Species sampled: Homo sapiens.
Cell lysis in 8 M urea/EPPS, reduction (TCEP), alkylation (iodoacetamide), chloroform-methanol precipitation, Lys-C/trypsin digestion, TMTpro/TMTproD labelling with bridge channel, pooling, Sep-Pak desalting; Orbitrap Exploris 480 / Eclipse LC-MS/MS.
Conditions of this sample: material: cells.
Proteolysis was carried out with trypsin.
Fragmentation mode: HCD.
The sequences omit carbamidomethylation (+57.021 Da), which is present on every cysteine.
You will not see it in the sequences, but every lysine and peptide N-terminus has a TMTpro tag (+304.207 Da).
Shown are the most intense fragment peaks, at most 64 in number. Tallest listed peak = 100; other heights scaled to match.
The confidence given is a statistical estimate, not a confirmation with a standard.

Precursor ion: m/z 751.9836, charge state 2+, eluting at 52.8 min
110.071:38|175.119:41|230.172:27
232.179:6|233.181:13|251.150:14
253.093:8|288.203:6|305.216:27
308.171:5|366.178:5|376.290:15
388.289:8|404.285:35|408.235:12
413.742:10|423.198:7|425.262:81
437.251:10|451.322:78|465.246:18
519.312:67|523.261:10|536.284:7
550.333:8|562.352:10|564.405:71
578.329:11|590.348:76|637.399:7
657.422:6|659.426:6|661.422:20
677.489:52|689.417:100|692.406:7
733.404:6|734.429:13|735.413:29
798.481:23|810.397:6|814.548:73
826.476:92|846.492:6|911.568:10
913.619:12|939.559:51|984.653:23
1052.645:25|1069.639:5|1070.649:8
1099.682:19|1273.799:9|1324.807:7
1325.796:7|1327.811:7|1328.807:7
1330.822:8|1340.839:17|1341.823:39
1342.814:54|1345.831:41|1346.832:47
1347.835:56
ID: VDAVHLLK (prob. 99%)
Modifications: only the fixed ones
Formula: C57[13C]14H121N13[15N]4O17
Theoretical neutral mass: 1501.9477 Da
Intensity explained: 59%
Bonds covered: 7 of 7
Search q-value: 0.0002
Taxon: Homo sapiens
Precursor neutral mass: 1501.953 Da
Residues whose order the peaks leave open: none
Fragment annotation:
110.071:38 (H immonium)|175.119:41 (unassigned)|230.172:27 (unassigned)
232.179:6 (unassigned)|233.181:13 (unassigned)|251.150:14 (int HL)
253.093:8 (unassigned)|288.203:6 (unassigned)|305.216:27 (tag ion)
308.171:5 (int AVH)|366.178:5 (unassigned)|376.290:15 (a1)
388.289:8 (unassigned)|404.285:35 (b1)|408.235:12 (unassigned)
413.742:10 (b5++)|423.198:7 (int DAVH)|425.262:81 (unassigned)
437.251:10 (unassigned)|451.322:78 (y1)|465.246:18 (unassigned)
519.312:67 (b2)|523.261:10 (unassigned)|536.284:7 (unassigned)
550.333:8 (unassigned)|562.352:10 (a3)|564.405:71 (y2)
578.329:11 (unassigned)|590.348:76 (b3)|637.399:7 (unassigned)
657.422:6 (unassigned)|659.426:6 (unassigned)|661.422:20 (a4)
677.489:52 (y3)|689.417:100 (b4)|692.406:7 (unassigned)
733.404:6 (unassigned)|734.429:13 (unassigned)|735.413:29 (unassigned)
798.481:23 (a5)|810.397:6 (unassigned)|814.548:73 (y4)
826.476:92 (b5)|846.492:6 (unassigned)|911.568:10 (a6)
913.619:12 (y5)|939.559:51 (b6)|984.653:23 (y6)
1052.645:25 (b7)|1069.639:5 (unassigned)|1070.649:8 (unassigned)
1099.682:19 (y7)|1273.799:9 (unassigned)|1324.807:7 (unassigned)
1325.796:7 (unassigned)|1327.811:7 (unassigned)|1328.807:7 (unassigned)
1330.822:8 (unassigned)|1340.839:17 (unassigned)|1341.823:39 (unassigned)
1342.814:54 (unassigned)|1345.831:41 (unassigned)|1346.832:47 (unassigned)
1347.835:56 (unassigned)